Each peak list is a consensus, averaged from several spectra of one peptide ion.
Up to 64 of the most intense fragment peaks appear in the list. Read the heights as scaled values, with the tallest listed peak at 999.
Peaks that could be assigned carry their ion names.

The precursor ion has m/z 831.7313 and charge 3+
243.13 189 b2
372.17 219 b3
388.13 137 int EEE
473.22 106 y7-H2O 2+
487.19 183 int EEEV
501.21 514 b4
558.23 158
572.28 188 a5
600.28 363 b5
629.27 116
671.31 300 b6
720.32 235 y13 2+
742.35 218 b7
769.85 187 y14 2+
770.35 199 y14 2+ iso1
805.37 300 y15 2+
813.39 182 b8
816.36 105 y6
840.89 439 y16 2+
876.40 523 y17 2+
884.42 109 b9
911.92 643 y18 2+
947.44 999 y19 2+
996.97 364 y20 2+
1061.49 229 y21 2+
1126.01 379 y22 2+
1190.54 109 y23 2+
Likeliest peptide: IEEEVAAAAAVGSGGFAFHEHHEK
How sure: 0.99
Monoisotopic mass: 2492.1721 Da
Matched intensity: 96%
Bonds covered: 12 of 23
Order not shown by the fragments: G12-F18, H19-K24

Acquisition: Sampled organism(s): Zea mays. Fragmentation method: CID.